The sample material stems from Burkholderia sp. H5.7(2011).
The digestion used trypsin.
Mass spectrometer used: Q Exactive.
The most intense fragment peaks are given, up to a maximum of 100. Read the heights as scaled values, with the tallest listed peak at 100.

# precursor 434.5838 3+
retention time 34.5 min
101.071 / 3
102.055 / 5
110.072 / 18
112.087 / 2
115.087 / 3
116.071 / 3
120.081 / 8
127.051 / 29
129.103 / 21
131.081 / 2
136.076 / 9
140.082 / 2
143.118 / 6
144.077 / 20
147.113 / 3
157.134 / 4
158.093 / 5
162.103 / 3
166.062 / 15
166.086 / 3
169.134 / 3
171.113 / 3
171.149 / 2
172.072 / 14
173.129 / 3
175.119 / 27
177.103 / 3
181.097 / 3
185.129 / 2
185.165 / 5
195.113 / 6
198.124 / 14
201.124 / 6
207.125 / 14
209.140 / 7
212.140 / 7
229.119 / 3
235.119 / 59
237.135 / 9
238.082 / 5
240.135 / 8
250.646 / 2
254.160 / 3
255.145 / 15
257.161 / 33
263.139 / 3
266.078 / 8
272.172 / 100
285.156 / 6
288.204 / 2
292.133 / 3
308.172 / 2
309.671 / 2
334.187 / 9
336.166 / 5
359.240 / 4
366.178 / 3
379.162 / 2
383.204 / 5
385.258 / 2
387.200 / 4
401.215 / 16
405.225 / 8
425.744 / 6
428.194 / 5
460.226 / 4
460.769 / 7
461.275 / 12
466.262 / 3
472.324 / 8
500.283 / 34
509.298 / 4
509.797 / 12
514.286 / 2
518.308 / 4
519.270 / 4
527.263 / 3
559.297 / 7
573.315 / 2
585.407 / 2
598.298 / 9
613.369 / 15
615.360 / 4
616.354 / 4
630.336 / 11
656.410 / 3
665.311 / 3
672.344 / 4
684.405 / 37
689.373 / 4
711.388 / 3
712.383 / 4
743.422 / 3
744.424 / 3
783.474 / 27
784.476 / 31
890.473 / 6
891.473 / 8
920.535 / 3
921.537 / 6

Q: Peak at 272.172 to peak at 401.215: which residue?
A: A residue mass of 129.043, that of glutamate (E), matches the observed gap of 129.043.

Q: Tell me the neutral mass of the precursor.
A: The expression (m/z − 1.00728) × 3 evaluates to 1300.730 Da.

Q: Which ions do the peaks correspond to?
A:
- 175.119: y1
- 272.172: y2
- 401.215: y3
- 500.283: y4
- 250.646: y4^2+
- 613.369: y5
- 684.405: y6
- 783.474: y7
- 920.535: y8
- 460.769: y8^2+
- 509.298: y9^2+
- 172.072: b1
- 285.156: b2
- 519.270: b4
- 309.671: b5^2+
- 689.373: b6
- 158.093: y1-NH3
- 254.160: y2-H2O
- 255.145: y2-NH3
- 383.204: y3-H2O
- 672.344: b6-NH3
- 144.077: a1
- 257.161: a2
- 143.118: int(VA-CO)
- 157.134: int(AI-CO)
- 171.113: int(VA)
- 185.129: int(AI)
- 201.124: int(VE-CO)
- 207.125: int(PH-CO)
- 209.140: int(HV-CO)
- 229.119: int(VE)
- 235.119: int(PH)
- 237.135: int(HV)
- 308.172: int(HVA)
- 334.187: int(PHV)
- 405.225: int(PHVA)
- 518.308: int(PHVAI)
- 102.055: imm. E
- 110.072: imm. H
- 112.087: imm. R-NH3

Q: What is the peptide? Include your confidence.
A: {"(+57.02)-NLPHVAIVEPR": "very likely, 90%"}